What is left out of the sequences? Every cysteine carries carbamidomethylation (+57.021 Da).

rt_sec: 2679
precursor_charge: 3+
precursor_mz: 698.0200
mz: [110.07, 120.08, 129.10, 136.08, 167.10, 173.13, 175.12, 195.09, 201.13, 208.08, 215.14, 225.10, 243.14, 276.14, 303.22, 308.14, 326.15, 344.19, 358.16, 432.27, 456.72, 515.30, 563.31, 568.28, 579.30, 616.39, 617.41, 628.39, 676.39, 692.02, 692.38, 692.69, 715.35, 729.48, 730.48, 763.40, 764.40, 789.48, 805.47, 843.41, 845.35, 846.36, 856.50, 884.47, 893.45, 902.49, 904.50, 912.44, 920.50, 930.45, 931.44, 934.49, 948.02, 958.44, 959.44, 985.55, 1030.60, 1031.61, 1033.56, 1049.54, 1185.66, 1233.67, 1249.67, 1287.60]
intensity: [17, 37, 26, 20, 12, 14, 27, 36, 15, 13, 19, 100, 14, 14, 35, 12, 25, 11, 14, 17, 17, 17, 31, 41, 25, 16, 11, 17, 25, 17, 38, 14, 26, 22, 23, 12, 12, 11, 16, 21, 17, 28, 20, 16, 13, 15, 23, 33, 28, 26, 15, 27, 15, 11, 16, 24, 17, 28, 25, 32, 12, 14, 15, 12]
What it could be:
1. SHTLEFQSLEDLIM(ox)EKR - confident
Mods: oxidation on M14
Molecular formula: C90H146N24O31S
Theoretical neutral mass: 2091.0307 Da
Matched intensity: 61%
Taxon: Homo sapiens
Neutral mass: 2091.038 Da
Residues whose order the peaks leave open: S1-H2, L4-E5
Labelled peaks:
225.10	b2
568.28	b5
692.38	y5
120.08	F immonium
303.22	y2
912.44	b8-H2O
1049.54	y8
920.50	y7
175.12	y1
934.49	y15²⁺
930.45	b8
715.35	b6
326.15	b3
579.30	y4
985.55	y8-CH4SO
843.41	b7
856.50	y7-CH4SO
215.14	int(TL)
692.02	p-H2O³⁺
456.72	b8-H2O²⁺
515.30	y4-CH4SO
432.27	y3
110.07	H immonium
628.39	y5-CH4SO
805.47	y6
1249.67	y10
902.49	y7-H2O
201.13	int(SL)
173.13	int(SL-CO)
243.14	int(LE)
276.14	int(FQ)
308.14	b3-H2O
1287.60	b11
1185.66	y10-CH4SO
344.19	int(TLE)

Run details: The sample material stems from Homo sapiens. Digestion enzyme: trypsin. Fragmentation | HCD.